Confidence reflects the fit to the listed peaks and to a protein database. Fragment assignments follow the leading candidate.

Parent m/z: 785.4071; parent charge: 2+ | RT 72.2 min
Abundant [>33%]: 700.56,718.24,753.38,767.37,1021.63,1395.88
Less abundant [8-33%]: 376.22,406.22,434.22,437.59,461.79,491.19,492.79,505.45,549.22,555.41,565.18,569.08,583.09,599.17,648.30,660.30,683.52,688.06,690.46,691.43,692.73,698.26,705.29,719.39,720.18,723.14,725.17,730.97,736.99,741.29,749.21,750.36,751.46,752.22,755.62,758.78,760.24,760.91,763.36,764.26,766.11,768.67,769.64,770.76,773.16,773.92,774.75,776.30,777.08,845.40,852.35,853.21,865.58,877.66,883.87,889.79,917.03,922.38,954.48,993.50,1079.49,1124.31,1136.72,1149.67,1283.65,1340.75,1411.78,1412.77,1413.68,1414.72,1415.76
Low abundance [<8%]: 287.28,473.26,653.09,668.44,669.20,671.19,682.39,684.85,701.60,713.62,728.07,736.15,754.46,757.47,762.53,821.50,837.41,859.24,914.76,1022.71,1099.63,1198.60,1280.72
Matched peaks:
287.28 b1
406.22 a2
434.22 b2
473.26 b3-H2O
491.19 b3
549.22 y4
569.08 y10++
648.30 y5
690.46 a5
700.56 b5-H2O
705.29 y6
718.24 b5
719.39 b5 isotope
852.35 y7
853.21 y7 isotope
865.58 b6
922.38 b7
1021.63 b8
1079.49 y9
1136.72 y10
1149.67 b9
1280.72 b10
1283.65 y11
1395.88 b11
Possible peptides:
  [TMT6plex]-GFGGK[Acetyl]FGVQMDR, probability 0.99
Modified residues: a TMT 6/10/11-plex tag on the N-terminus and acetylation on K5; Monoisotopic mass: 1568.7972 Da; Precursor error: +1.5 ppm; Matched intensity: 33%; Cleavages seen: 10 of 11; Protein's organism: Homo sapiens; Residues whose order the peaks leave open: G4-K5

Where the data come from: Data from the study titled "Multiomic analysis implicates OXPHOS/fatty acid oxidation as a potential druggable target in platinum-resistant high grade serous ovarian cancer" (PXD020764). Sample species: Homo sapiens. Experimental condition: material: cells; health: high grade serous ovarian cancer; extract: acetyl-lysine peptide enrichment (acetylome); multiplexed conditions: cell line pairs (platinum-sensitive and resistant), carboplatin 8 h, 24 h or vehicle, plus bridge channel. Protease: trypsin. Acquisition: CID on Orbitrap Fusion. The fragment scans are low resolution (about ±0.5 m/z).